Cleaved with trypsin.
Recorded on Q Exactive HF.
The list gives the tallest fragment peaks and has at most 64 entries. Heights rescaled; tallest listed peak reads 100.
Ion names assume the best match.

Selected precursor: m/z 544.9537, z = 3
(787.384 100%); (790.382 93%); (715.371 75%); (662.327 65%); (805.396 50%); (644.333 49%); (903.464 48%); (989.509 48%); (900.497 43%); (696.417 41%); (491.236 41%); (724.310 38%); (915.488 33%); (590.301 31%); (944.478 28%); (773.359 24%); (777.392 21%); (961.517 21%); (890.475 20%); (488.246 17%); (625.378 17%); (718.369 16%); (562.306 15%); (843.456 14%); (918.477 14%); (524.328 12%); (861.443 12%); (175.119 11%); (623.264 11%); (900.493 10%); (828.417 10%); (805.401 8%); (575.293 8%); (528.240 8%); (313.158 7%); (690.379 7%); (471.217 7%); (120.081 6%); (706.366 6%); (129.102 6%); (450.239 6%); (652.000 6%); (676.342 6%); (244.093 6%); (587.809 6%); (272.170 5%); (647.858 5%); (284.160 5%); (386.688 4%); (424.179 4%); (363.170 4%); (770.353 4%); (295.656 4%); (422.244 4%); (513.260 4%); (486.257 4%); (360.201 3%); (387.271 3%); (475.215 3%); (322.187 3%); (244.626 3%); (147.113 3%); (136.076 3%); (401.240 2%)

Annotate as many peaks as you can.
175.119 (y1 +R) | 488.246 (y4 +PSE) | 244.626 (y4^2) | 644.333 (y6 +VG) | 715.371 (y7 +A) | 915.488 (y9 +SL) | 491.236 (b4) | 590.301 (b5 +V) | 295.656 (b5^2) | 718.369 (b6 +Q) | 805.396 (b7 +S) | 918.477 (b8 +L) | 989.509 (b9 +A) | 471.217 (y4-NH3) | 528.240 (y5-NH3) | 787.384 (b7-H2O) | 486.257 (b9-H2O^2) | 562.306 (a5) | 961.517 (a9) | 136.076 (imm Y)

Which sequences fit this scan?
RGYNVQSLAVGPSER
Confidence: confident

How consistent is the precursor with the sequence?
Since the calculated m/z is 544.9533, the error works out to +0.8 ppm.

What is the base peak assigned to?
At m/z 787.384 the ion is b7-H2O, which denotes the first 7 residues (RGYNVQS), charge 1+ after loss of water.